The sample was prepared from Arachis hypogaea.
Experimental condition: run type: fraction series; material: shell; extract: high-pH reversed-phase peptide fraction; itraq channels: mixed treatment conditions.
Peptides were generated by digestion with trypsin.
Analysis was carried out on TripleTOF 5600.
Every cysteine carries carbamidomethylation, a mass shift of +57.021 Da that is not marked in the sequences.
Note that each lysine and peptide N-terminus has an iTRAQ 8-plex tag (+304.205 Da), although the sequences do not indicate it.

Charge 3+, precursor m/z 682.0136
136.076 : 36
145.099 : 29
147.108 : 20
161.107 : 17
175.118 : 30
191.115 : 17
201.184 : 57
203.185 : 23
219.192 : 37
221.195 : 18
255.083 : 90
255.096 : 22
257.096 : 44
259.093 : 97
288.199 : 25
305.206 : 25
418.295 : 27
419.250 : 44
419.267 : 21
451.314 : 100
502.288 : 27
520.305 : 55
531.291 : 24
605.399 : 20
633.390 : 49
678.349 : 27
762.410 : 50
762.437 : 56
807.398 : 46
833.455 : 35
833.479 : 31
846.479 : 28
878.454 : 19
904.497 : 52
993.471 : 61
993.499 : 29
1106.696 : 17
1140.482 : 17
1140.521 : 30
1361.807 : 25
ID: NTLEAAFN(+0.98)AEFNEIR
Certainty: probable, 90%
Elemental formula: C83[13C]7H138N23[15N]O30; Calculated mass: 2043.0216 Da; Explained intensity: 39%; Neutral mass: 2043.019 Da; Stretches of unproven order: N8-A9, N12-E13
Peak identities: 175.118 = y(1), 288.199 = y(2), 419.250 = b(1), 502.288 = b(2)-H2O, 520.305 = b(2), 531.291 = y(4), 605.399 = a(3), 633.390 = b(3), 678.349 = y(5), 762.437 = b(4), 807.398 = y(6), 833.455 = b(5), 904.497 = b(6), 993.471 = y(8), 1140.521 = y(9)